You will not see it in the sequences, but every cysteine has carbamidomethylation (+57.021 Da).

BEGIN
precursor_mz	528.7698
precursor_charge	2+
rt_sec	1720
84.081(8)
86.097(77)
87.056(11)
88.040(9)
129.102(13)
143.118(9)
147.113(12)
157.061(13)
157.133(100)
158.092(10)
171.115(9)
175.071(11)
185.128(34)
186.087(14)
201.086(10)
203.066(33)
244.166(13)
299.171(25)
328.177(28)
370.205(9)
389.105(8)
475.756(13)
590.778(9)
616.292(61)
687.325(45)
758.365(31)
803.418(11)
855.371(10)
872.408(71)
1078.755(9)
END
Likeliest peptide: AINAAGAS[Formyl]EPK (very likely, 85%)
Formula: C44H73N13O17; Theoretical neutral mass: 1055.5247 Da; Precursor error: +0.3 ppm; Intensity explained: 75%; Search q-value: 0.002; Organism: Mus musculus; Measured neutral mass: 1055.525 Da
Peaks accounted for: {"y1": 147.113, "y2": 244.166, "y6": 616.292, "y7": 687.325, "y8": 758.365, "y9": 872.408, "b2": 185.128, "b3": 299.171, "b4": 370.205, "y1-H2O": 129.102, "a2": 157.133, "int NA-CO": 158.092, "int NA": 186.087, "K-NH3 immonium": 84.081, "L/I immonium": 86.097, "N immonium": 87.056}

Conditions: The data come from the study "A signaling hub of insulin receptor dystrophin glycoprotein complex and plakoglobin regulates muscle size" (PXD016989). Sample organism: Mus musculus. Digestion enzyme: trypsin. Instrument = Q Exactive; fragmentation = HCD.